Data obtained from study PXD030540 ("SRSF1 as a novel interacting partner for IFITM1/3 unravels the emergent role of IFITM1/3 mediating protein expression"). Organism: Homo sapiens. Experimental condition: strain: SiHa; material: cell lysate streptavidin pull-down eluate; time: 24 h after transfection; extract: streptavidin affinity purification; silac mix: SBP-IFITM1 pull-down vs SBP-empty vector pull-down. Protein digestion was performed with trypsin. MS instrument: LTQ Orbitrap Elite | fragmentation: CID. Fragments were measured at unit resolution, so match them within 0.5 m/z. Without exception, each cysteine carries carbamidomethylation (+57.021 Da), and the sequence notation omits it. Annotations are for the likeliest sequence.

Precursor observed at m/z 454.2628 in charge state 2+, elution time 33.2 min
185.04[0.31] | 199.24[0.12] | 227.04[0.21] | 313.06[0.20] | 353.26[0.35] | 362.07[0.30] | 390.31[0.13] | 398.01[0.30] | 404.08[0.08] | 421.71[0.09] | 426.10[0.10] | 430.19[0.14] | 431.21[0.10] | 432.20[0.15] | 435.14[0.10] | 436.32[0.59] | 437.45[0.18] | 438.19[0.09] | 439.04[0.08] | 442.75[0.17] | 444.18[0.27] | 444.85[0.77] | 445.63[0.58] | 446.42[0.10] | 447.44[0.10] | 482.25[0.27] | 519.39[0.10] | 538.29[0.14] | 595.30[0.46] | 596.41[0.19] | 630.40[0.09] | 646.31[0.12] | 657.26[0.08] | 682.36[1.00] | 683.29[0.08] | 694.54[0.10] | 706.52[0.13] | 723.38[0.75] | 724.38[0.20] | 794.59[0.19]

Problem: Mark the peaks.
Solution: 444.85 parent-H2O^2+, 723.38 y6, 595.30 y5, 353.26 y3, 185.04 b2, 398.01 y7^2+, 482.25 y4, 313.06 b3, 724.38 y6 M+1, 596.41 y5 M+1, 794.59 y7, 538.29 b5-NH3, 426.10 b4

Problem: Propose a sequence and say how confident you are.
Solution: LAQLEEAK[+6.0201]
Estimated confidence: high, 99%

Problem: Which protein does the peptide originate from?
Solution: ATP synthase peripheral stalk subunit b, mitochondrial (ATP5PB, P24539), residues 132 to 139.

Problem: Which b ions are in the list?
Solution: b2, b3 and b4.